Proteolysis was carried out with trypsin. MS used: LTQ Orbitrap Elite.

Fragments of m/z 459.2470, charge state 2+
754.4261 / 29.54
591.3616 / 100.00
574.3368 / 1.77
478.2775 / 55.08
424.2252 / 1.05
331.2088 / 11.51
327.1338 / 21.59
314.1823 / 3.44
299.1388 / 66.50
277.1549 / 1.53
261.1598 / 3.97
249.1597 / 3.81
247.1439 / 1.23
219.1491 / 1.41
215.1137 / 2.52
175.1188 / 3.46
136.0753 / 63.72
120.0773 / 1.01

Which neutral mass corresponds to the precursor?
Using (m/z − 1.00728) × 2, the mass is 916.479 Da.

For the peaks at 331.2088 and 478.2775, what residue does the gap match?
The distance between the peaks is 147.0687, which fits the residue mass of phenylalanine (F), 147.0684.

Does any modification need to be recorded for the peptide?
No, none.

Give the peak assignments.
imm(Y) = 136.0753 | y1 = 175.1188 | y2-NH3 = 215.1137 | internal FV-CO = 219.1491 | internal FV = 247.1439 | internal YI-CO = 249.1597 | internal IF = 261.1598 | internal YI = 277.1549 | a2 = 299.1388 | y3-NH3 = 314.1823 | b2 = 327.1338 | y3 = 331.2088 | internal YIF = 424.2252 | y4 = 478.2775 | y5-NH3 = 574.3368 | y5 = 591.3616 | y6 = 754.4261

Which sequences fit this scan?
  YYIFVGR (confident)

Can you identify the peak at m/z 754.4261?
Peak m/z 754.4261 -> y6: the last 6 residues (YIFVGR), charge 1+.

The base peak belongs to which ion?
For m/z 591.3616, the assignment is y5: the last 5 residues (IFVGR), charge 1+.

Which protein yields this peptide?
Uncharacterized protein (POCTA_138.1.T0150358, A0A8S1SXG9, Paramecium octaurelia), residues 616 to 622.

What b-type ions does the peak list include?
b2.